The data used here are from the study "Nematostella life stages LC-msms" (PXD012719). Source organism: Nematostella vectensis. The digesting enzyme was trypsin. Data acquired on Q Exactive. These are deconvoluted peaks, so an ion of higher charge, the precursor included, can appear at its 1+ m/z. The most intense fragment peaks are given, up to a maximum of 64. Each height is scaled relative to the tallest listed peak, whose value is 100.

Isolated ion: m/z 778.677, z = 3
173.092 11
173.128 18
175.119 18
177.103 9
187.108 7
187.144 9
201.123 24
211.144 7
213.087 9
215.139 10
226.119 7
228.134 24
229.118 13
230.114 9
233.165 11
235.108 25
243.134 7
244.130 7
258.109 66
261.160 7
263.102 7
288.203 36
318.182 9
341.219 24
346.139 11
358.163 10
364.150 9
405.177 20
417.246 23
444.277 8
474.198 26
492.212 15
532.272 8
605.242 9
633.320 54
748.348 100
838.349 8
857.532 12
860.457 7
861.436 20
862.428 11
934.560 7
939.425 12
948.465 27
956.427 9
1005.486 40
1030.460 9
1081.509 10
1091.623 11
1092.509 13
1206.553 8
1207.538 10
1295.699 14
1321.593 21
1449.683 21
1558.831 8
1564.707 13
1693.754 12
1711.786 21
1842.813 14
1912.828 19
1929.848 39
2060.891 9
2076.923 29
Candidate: [+43.0058]-DVFSMFDKDNSGSIDTDELR
Match confidence: 90%
Elemental formula: C97H148N26O39S; Calculated monoisotopic mass: 2333.0118 Da; Protein: EF-hand domain-containing protein (NEMVEDRAFT_v1g247005, A7SRU9); Observed mass: 2333.009 Da; Order not shown by the fragments: D1-V2
Peak labels:
y6 748.348
b2 258.109
y5 633.320
y9 1005.486
y17 1929.848
y2 288.203
y18 2076.923
y8 948.465
b4-H2O 474.198
internal FS 235.108
internal SI 201.123
y3 417.246
y15 1711.786
y13 1449.683
y12 1321.593
y7 861.436
b3 405.177
y17-NH3 1912.828
y1 175.119
internal SI-CO 173.128
b4 492.212
y16 1842.813
y10 1092.509
y14 1564.707
internal ID 229.118
y15-H2O 1693.754
internal NSGS 346.139
internal DEL 358.163
internal EL-CO 215.139
y17-H2O++ 956.427
y18-NH3++ 1030.460
a2 230.114
b5-H2O 605.242
y4 532.272
y11 1206.553
internal FD 263.102
internal EL 243.134
internal DK 244.130